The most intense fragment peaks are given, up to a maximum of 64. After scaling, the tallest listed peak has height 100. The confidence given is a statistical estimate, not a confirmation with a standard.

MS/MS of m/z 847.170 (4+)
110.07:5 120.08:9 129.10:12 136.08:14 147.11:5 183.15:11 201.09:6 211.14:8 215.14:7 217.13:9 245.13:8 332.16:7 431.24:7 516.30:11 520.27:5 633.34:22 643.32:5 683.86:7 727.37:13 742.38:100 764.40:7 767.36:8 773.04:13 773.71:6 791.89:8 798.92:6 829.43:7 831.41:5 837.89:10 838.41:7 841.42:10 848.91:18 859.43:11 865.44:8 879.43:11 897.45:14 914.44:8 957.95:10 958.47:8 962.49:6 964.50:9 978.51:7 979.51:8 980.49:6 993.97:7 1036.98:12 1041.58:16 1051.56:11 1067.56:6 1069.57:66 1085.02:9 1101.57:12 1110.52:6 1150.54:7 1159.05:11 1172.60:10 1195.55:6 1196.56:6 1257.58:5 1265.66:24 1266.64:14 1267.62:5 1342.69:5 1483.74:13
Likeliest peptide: EALPRYEPIPFSASMNESTPTGITDHIAQGR
Assignment confidence: 0.99
PTMs: none
Molecular formula: C147H229N41O49S
Calculated monoisotopic mass: 3384.6409 Da
Share of listed intensity explained: 55%
Bond coverage: 15 of 30
Species: Mus musculus
Residues the ladder does not order: E1-A2, L3-E7, P8-I9, S12-A13, P20-T21, G22-I23, T24-I27, A28-R31
Peak assignments: 110.07 = Imm-H, 120.08 = Imm-F, 136.08 = Imm-Y, 183.15 = int LP-CO, 201.09 = b_2, 211.14 = int LP, 215.14 = int IT, 217.13 = int PF-CO, 245.13 = int PF, 332.16 = int PFS, 431.24 = y_4, 633.34 = y_12++, 643.32 = int PRYEP, 683.86 = y_13++, 727.37 = y_14++, 773.04 = y_22+++, 791.89 = y_15++, 841.42 = b_7-H2O, 848.91 = y_16++, 859.43 = b_7, 879.43 = y_8-H2O, 897.45 = y_8, 914.44 = y_17++, 957.95 = y_18++, 1036.98 = y_20++, 1041.58 = a_9, 1051.56 = b_9-H2O, 1067.56 = y_10, 1069.57 = b_9, 1110.52 = y_21++, 1150.54 = y_22-NH3++, 1159.05 = y_22++, 1265.66 = y_12

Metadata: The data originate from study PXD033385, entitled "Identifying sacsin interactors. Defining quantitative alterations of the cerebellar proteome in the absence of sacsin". Species listed for the study: Homo sapiens and Mus musculus. The sample: strain: C57BL/6; material: cerebellum; genotype: wild type; extract: whole tissue lysate (8 M urea); method: Orbitrap Exploris 480. enzyme=trypsin. Fragmented by HCD.